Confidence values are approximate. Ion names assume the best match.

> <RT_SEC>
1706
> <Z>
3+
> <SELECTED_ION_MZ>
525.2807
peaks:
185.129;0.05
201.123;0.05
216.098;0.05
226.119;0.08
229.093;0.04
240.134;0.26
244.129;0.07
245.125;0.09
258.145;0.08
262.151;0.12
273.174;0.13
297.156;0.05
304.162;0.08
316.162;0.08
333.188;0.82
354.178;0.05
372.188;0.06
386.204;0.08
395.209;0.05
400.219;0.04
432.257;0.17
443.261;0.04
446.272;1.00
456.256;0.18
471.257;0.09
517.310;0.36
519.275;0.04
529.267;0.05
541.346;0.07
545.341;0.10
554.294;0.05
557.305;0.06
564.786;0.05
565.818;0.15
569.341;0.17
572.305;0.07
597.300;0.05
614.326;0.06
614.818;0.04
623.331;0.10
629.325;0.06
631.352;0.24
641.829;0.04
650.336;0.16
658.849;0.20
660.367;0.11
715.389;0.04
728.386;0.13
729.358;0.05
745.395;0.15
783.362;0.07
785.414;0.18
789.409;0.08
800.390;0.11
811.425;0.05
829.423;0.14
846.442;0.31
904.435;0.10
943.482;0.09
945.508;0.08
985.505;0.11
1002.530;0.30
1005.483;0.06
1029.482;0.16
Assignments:
internal-IA 185.129
internal-SI 201.123
internal-TN 216.098
internal-NN 229.093
b3-H2O 240.134
internal-DK 244.129
y2-NH3 245.125
b3 258.145
y2 262.151
y3-NH3 316.162
y3 333.188
internal-ADKG 372.188
internal-DKGV 400.219
y4 446.272
y5 517.310
p-H2O+++ 519.275
b11++ 529.267
b6-H2O 554.294
y11-NH3++ 557.305
b12++ 564.786
y11++ 565.818
b6 572.305
y6-NH3 614.326
y12-NH3++ 614.818
y12++ 623.331
b7 629.325
y6 631.352
y13-NH3++ 650.336
y13++ 658.849
y14++ 715.389
b8 728.386
y7 745.395
b9-H2O 811.425
y8-NH3 829.423
y8 846.442
b10 943.482
y9 945.508
y10-NH3 985.505
y10 1002.530
Proposed peptides:
* GSIADKGVTNNAIASR	99%
Modifications: none
Theoretical neutral mass: 1572.8220 Da
Error: -1.1 ppm
Bonds covered: 13 of 15
Protein match: Phosphoribosylaminoimidazole-succinocarboxamide synthase (purC, Q8KDT4)
Protein positions: 41-56
Neutral mass: 1572.820 Da
Order not shown by the fragments: G1-S2, S15-R16

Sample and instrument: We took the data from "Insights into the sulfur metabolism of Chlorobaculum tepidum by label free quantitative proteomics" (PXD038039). The material is from Chlorobaculum tepidum TLS. Conditions of this sample: material: extracellular sulfur globules; time: 40 hours post incubation. The sample was digested using trypsin. Spectra were acquired by HCD fragmentation.